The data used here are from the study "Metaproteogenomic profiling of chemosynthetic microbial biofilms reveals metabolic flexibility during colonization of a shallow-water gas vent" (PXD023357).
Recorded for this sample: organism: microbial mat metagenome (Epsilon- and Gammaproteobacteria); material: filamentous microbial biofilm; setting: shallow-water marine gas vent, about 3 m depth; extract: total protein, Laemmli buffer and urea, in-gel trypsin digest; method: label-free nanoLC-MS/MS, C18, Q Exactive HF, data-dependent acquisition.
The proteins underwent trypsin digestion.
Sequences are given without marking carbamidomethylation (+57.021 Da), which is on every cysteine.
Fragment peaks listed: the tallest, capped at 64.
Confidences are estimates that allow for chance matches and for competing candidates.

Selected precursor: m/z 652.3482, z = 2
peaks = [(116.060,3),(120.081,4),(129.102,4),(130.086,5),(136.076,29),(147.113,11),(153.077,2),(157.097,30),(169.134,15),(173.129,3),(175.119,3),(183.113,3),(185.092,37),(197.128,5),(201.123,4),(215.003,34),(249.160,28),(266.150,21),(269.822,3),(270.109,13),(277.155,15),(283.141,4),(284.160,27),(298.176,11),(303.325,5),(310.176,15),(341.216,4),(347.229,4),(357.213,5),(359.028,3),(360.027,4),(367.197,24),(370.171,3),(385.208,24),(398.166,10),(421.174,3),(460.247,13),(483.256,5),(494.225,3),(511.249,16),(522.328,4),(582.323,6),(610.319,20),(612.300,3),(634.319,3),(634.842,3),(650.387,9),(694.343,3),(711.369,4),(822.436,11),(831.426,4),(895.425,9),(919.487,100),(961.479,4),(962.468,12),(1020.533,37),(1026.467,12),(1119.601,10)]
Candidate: SPVTPGDQLVYK
Confidence in the match: almost certain, 99%
PTMs: none
Monoisotopic mass: 1302.6820 Da
Error: -0.1 ppm
Cleavages seen: 8 of 11
Observed mass: 1302.682 Da
Explained peaks: 919.49 [y8+], 1020.53 [y9+], 185.09 [b2+], 157.10 [a2+], 136.08 [imm Y], 284.16 [b3+], 367.20 [b4-H2O+], 385.21 [b4+], 266.15 [b3-H2O+], 610.32 [int PGDQLV], 511.25 [int PGDQL], 169.13 [int PV-CO], 310.18 [y2+], 270.11 [int PGD], 460.25 [y8++], 822.44 [y7+], 147.11 [y1+], 298.18 [int PVT], 1119.60 [y10+], 398.17 [int PGDQ], 650.39 [y5+], 357.21 [a4+], 130.09 [y1-NH3+], 197.13 [int PV], 129.10 [y1-H2O+], 201.12 [int VT], 522.33 [y4+], 341.22 [int QLV], 173.13 [int VT-CO], 183.11 [int VT-H2O]